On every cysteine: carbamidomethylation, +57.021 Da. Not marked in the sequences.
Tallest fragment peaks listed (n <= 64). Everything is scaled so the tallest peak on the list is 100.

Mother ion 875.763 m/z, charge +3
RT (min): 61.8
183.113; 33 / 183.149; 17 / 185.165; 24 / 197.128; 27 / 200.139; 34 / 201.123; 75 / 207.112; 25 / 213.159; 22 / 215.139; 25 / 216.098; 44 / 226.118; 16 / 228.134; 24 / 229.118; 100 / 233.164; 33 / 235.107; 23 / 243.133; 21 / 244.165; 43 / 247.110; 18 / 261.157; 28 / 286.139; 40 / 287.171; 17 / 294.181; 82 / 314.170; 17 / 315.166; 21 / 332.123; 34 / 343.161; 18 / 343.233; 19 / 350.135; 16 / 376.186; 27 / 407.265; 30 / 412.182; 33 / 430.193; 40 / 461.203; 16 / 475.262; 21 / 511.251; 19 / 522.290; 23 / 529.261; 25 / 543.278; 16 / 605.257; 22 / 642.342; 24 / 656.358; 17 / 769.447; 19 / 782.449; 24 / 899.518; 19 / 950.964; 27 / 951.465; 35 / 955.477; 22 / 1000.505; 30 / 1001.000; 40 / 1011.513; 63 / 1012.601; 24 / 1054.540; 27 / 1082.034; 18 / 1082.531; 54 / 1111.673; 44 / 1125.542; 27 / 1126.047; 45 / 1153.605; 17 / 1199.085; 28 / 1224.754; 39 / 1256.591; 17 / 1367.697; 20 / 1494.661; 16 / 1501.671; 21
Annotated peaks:
294.181: y2 +FK
407.265: y3 +I
522.290: y4 +D
782.449: y6 +FL
1011.513: y9 +GGD
950.964: y16++
1000.505: y17++ +V
1082.034: y18++ +Y
1125.542: y19++ +S
1199.085: y20++ +F
1256.591: y21++ +D
229.118: b2 +ID
376.186: b3 +F
1501.671: b12
201.123: a2
228.134: int(IGG)
314.170: int(EAI)
332.123: int(DFS-H2O)
343.161: int(IGGD)
350.135: int(DFS)
951.465: y16++ 13C
1001.000: y17++ 13C
1126.047: y19++ 13C
Ranking:
  IDFSYVYRPCEAIGGDFLDIFK (prob. 99%)
Modifications: only the fixed ones; Calculated monoisotopic mass: 2624.2621 Da; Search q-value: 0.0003; Organism: Acetivibrio thermocellus; Observed mass: 2624.267 Da; Order not fixed by the main ion series: Y7-A12, G14-D16, F17-L18, F21-K22

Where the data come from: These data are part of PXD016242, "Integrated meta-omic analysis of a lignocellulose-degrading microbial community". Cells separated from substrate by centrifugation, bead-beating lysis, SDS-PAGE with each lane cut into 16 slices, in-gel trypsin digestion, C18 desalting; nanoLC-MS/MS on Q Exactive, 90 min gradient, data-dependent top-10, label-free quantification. Conditions of this sample: organism: SEM1b microbial consortium (Ruminiclostridium thermocellum, Coprothermobacter proteolyticus, Methanothermobacter thermautotrophicus and others); material: cells from culture; medium: spruce cellulose medium; time: 13 h. Enzymatic digestion was performed using trypsin. Instrument and fragmentation method: Q Exactive, HCD.